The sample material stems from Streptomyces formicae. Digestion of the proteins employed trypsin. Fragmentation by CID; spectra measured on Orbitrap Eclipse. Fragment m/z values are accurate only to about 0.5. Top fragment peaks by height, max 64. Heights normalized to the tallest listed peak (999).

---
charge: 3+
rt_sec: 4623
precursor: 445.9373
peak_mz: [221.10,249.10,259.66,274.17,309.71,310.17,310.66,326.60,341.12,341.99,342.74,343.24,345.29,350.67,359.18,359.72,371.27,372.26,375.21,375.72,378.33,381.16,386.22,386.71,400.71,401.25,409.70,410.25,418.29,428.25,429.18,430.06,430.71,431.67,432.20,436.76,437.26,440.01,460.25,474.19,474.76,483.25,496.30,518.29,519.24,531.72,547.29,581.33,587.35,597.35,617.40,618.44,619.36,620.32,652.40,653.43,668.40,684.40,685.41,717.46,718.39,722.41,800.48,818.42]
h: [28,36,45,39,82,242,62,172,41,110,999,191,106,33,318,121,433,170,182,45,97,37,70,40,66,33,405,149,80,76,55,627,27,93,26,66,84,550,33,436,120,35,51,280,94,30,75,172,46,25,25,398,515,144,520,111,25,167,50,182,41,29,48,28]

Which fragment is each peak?
y2 (274.17), y3 (371.27), y4 (518.29), y4++ (259.66), y5 (619.36), y5++ (310.17), b1 (418.29), b2 (547.29), b3 (618.44), b4 (717.46), b4++ (359.18), b5 (818.42), b5++ (409.70), b6++ (483.25), b8++ (581.33), b5-H2O (800.48), b6-H2O++ (474.19), parent-H2O+++ (440.01), y4 isotope (519.24), y5 isotope (620.32)

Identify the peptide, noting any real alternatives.
[TMTpro]-IEAVTFPVR
Confidence: 0.99

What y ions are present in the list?
y2, y3, y4 and y5.